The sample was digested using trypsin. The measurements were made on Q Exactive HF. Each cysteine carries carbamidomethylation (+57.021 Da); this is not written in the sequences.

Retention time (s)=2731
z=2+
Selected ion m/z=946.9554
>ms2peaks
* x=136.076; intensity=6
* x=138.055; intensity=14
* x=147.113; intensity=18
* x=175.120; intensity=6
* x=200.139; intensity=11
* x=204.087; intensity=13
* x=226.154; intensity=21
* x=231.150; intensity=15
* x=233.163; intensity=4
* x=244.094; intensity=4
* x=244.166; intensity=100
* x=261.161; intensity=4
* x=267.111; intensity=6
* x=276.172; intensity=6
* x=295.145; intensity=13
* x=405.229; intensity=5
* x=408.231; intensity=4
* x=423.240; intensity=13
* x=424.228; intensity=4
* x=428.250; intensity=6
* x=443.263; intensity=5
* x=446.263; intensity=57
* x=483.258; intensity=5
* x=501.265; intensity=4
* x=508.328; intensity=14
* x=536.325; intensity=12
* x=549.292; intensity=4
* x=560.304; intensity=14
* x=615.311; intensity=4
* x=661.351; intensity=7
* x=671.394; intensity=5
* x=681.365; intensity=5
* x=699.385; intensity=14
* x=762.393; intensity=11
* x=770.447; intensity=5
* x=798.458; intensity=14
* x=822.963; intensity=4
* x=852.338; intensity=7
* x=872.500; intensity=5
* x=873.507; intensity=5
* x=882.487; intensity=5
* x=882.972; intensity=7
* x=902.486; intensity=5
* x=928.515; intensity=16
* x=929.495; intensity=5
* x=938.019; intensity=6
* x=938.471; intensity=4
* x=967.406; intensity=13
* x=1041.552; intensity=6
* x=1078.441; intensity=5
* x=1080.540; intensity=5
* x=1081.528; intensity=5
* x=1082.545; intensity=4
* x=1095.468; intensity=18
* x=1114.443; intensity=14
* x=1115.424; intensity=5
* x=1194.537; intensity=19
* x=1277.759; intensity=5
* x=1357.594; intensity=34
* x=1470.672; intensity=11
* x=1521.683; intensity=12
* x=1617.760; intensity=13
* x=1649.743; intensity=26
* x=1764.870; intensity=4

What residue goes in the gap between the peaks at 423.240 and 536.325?
Measured gap 113.085 versus residue mass 113.084: a match to leucine or isoleucine (L/I).

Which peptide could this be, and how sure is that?
#1 KFFIYVQDYNESDPK, firm

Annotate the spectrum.
136.076: Y immonium
147.113: y1
226.154: y2-H2O
244.094: int(QD)
244.166: y2
261.161: int(FI)
276.172: b2
295.145: int(FF)
405.229: b3-H2O
408.231: int(FFI)
423.240: b3
424.228: int(FIY)
508.328: a4
536.325: b4
671.394: a5
699.385: b5
798.458: b6
967.406: y8
1041.552: b8
1078.441: y9-NH3
1095.468: y9
1194.537: y10
1357.594: y11
1470.672: y12
1617.760: y13
1649.743: b13